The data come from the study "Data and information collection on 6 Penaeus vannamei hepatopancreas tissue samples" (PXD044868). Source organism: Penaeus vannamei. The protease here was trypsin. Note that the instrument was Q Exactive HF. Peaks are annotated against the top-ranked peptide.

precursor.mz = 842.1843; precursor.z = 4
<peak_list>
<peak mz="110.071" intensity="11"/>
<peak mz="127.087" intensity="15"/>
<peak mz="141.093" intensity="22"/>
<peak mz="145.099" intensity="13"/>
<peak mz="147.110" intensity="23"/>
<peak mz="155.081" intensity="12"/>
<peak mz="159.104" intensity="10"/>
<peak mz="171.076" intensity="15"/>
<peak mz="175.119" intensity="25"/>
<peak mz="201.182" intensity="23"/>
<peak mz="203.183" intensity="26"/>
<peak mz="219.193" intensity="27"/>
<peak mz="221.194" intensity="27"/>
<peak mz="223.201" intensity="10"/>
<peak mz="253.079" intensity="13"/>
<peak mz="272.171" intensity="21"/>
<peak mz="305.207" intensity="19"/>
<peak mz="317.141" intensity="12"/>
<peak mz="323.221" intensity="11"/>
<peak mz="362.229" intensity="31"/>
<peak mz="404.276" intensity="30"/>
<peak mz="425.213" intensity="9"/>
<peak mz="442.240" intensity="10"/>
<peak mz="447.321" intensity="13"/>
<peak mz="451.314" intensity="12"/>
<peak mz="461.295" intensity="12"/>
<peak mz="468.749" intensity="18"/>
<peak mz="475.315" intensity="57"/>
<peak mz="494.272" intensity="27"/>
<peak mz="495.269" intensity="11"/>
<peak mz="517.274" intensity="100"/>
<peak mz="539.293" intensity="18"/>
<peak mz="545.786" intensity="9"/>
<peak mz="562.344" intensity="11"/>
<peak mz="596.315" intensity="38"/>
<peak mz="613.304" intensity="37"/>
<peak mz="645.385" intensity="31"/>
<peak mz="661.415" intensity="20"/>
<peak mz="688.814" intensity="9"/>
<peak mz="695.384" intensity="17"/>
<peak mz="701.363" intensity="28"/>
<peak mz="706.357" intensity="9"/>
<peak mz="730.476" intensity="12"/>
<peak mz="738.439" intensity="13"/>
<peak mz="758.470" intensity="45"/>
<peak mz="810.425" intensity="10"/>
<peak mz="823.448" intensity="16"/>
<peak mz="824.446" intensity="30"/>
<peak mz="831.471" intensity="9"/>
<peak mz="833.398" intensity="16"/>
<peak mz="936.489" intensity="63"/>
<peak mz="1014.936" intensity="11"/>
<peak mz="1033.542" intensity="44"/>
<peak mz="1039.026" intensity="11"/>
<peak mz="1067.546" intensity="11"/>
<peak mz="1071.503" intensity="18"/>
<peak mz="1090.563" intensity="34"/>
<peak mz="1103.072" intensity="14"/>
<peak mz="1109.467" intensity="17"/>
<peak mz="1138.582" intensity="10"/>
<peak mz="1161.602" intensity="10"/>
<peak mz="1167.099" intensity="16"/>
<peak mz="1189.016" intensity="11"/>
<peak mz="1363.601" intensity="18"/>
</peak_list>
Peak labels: 175.119 [y(1)], 272.171 [y(2)], 442.240 [y(4)], 539.293 [y(5)], 596.315 [y(6)], 695.384 [y(7)], 823.448 [y(9)], 936.489 [y(10)], 468.749 [y(10)^2], 1033.542 [y(11)], 517.274 [y(11)^2], 1090.563 [y(12)], 545.786 [y(12)^2], 1161.602 [y(13)], 475.315 [b(2)], 645.385 [b(4)], 758.470 [b(5)], 738.439 [b(9)^2], 831.471 [b(11)^2], 1039.026 [b(15)^2], 1067.546 [b(16)^2], 1103.072 [b(17)^2], 1138.582 [b(18)^2], 1167.099 [b(19)^2], 425.213 [y(4)-NH3], 447.321 [a(2)], 730.476 [a(5)], 127.087 [int(GP-CO)], 155.081 [int(GP)], 171.076 [int(P(ox)G)]
Best match: (itraq8)-GLP(ox)GIP(ox)GK(itraq8)DGENGEDGAAGPP(ox)GAVGPP(ox)GPR
Probability correct: 70%
Neutral mass: 3364.708 Da